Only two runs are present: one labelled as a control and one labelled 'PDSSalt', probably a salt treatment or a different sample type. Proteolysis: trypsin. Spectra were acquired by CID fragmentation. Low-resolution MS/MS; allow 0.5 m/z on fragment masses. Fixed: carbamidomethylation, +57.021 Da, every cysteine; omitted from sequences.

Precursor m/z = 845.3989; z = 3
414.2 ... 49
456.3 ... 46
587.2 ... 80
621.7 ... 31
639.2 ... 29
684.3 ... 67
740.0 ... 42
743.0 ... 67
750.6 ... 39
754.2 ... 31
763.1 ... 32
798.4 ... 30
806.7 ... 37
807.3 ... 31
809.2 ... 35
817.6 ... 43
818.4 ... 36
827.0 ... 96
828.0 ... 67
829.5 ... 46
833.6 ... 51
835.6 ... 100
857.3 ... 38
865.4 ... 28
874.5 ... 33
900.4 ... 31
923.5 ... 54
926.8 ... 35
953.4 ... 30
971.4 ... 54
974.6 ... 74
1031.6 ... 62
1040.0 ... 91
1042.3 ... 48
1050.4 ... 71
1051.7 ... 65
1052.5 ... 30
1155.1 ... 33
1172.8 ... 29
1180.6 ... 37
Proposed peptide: AGDSTPEELANATQVQGDYMPIAR [good]
Mods: none
Calculated monoisotopic mass: 2533.1755 Da
Mass error: -0.2 ppm
Share of listed intensity explained: 45%
Bonds covered: 10 of 23
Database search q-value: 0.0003
Peak identities:
414.2 ... 49 unassigned
456.3 ... 46 y(4)+
587.2 ... 80 y(5)+
621.7 ... 31 unassigned
639.2 ... 29 y(11)++
684.3 ... 67 b(14)-H2O++
740.0 ... 42 unassigned
743.0 ... 67 b(15)++
750.6 ... 39 unassigned
754.2 ... 31 unassigned
763.1 ... 32 unassigned
798.4 ... 30 unassigned
806.7 ... 37 b(16)++
807.3 ... 31 unassigned
809.2 ... 35 unassigned
817.6 ... 43 unassigned
818.4 ... 36 unassigned
827.0 ... 96 unassigned
828.0 ... 67 unassigned
829.5 ... 46 unassigned
833.6 ... 51 unassigned
835.6 ... 100 b(17)++
857.3 ... 38 unassigned
865.4 ... 28 y(7)+
874.5 ... 33 y(16)++
900.4 ... 31 b(9)+
923.5 ... 54 unassigned
926.8 ... 35 unassigned
953.4 ... 30 b(10)-H2O+
971.4 ... 54 b(10)+
974.6 ... 74 b(19)++
1031.6 ... 62 unassigned
1040.0 ... 91 b(20)++
1042.3 ... 48 unassigned
1050.4 ... 71 y(9)+
1051.7 ... 65 unassigned
1052.5 ... 30 unassigned
1155.1 ... 33 unassigned
1172.8 ... 29 unassigned
1180.6 ... 37 b(23)++